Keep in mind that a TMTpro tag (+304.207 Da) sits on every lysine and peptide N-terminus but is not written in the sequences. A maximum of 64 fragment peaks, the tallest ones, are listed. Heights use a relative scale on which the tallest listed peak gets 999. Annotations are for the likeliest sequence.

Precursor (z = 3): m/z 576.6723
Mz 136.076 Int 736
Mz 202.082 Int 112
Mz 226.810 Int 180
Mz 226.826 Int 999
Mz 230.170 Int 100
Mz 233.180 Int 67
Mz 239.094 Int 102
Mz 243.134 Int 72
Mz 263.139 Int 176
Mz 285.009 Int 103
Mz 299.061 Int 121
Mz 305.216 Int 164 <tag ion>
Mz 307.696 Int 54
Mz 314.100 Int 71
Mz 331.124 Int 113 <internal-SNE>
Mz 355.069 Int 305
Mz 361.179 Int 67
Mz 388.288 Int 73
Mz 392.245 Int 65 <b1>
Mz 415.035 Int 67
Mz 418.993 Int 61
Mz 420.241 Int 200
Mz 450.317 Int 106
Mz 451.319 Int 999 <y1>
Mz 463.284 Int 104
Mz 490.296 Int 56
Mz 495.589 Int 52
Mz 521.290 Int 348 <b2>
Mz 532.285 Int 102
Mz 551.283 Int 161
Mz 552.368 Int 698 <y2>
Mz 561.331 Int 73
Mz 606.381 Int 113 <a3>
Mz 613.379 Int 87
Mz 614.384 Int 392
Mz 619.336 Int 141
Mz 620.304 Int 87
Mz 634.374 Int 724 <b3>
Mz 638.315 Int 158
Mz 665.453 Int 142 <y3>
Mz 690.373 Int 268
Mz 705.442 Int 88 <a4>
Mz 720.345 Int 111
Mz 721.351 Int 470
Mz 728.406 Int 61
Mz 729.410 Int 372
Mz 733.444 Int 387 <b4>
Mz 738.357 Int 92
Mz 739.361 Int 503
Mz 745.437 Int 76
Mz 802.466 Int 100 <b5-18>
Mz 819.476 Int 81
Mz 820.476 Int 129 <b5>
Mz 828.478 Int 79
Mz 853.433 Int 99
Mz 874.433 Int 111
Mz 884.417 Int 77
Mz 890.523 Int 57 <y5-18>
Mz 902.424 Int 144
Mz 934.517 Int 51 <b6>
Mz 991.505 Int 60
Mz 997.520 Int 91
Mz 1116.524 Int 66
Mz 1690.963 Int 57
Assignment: SELVSNELTK
Reliability: almost certain
Next best: none in contention
Molecular formula: C63[13C]14H132N14[15N]4O25
Theoretical neutral mass: 1726.9962 Da
Explained intensity: 34%
Cleavages seen: 9 of 9

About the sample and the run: Proteolysis: trypsin. The experiment used Orbitrap Fusion Lumos as its mass spectrometer.